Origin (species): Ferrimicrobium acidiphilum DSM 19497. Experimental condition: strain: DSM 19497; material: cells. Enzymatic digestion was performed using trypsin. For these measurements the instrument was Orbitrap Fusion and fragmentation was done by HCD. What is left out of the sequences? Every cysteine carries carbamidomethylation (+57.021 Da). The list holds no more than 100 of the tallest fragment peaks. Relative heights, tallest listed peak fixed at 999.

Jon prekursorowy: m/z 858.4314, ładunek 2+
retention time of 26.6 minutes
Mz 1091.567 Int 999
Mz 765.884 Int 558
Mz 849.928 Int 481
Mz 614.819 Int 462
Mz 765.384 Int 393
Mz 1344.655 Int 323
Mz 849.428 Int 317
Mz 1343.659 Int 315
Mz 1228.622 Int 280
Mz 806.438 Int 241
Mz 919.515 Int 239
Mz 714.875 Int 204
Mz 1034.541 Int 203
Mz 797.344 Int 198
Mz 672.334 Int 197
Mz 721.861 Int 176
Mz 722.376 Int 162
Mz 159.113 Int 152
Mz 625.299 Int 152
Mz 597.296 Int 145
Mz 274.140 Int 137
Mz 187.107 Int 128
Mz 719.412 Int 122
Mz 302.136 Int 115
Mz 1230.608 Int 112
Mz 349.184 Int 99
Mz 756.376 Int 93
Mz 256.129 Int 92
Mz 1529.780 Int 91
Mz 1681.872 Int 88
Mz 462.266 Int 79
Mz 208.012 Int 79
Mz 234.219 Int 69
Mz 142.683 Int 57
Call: SVSVDHGDLSSVALSSR
Est. probability: 99%
Next best: n/a
PTMs: none | Matched intensity: 90% | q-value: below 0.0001 | Source protein: DNA integrity scanning protein DisA (disA, A0A0D8FUP1) | Protein positions: 284-300 | Taxon: Ferrimicrobium acidiphilum
Peak identities: 159.113 a2; 187.107 b2; 256.129 b3-H2O; 274.140 b3; 302.136 int SVD; 349.184 y3; 462.266 y4; 597.296 a6; 614.819 y12^2; 625.299 b6; 672.334 y13^2; 719.412 y7; 721.861 y14^2; 756.376 y15-H2O^2; 765.384 y15^2; 765.884 y15^2 isotope; 797.344 b8; 806.438 y8; 849.428 parent-H2O^2; 849.928 parent-NH3^2; 919.515 y9; 1034.541 y10; 1091.567 y11; 1228.622 y12; 1343.659 y13; 1344.655 y13 isotope; 1529.780 y15